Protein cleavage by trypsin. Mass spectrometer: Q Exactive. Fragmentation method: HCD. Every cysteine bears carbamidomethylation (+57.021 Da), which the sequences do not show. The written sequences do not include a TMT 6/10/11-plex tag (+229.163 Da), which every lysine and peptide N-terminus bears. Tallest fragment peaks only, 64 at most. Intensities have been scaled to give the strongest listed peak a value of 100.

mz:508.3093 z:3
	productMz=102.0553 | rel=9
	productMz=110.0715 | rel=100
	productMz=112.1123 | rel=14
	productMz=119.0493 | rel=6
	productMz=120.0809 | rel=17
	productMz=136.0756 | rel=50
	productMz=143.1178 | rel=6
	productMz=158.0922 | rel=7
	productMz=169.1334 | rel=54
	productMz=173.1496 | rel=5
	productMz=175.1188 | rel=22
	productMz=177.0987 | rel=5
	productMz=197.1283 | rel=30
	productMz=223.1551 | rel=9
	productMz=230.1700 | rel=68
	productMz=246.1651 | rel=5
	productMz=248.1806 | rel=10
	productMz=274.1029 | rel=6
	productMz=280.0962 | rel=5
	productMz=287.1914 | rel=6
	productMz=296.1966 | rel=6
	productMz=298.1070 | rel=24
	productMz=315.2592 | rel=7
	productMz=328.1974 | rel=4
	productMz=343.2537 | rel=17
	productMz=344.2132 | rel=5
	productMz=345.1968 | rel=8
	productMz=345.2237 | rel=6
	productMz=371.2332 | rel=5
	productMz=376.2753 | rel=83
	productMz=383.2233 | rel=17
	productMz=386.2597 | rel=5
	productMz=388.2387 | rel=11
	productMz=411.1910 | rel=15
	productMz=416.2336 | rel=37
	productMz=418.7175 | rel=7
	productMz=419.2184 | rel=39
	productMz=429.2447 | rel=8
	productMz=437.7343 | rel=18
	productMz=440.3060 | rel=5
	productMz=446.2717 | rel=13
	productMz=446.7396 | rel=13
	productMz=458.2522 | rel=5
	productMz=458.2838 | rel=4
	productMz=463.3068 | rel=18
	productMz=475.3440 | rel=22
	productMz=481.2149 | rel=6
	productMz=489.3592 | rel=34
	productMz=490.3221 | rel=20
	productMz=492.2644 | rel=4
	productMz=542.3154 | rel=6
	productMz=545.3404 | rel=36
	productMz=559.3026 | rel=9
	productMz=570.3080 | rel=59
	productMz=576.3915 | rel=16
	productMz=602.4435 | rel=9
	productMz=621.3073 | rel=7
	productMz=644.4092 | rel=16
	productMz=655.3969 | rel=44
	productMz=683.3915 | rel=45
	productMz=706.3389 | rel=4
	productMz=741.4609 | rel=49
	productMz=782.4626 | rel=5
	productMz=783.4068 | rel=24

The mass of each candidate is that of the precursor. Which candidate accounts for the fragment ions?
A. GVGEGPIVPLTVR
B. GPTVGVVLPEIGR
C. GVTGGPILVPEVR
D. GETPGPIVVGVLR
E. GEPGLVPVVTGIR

Best fit: E
Count the b and y ions that match: 3 for A, 3 for B, 3 for C, 3 for D and 12 for E.

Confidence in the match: 0.99
Fragment ions:
  230.1700 cleaved tag
  570.3080 b4
  741.4609 y7
  683.3915 b5
  655.3969 a5
  416.2336 b2
  545.3404 y5
  175.1188 y1
  644.4092 y6
  446.2717 y4
  388.2387 a2
  102.0553 E immonium
  429.2447 y4-NH3
  158.0922 y1-NH3
  287.1914 b1
  345.2237 y3
  296.1966 VPV internal
  542.3154 a4
  371.2332 y7++
  782.4626 b6
  328.1974 y3-NH3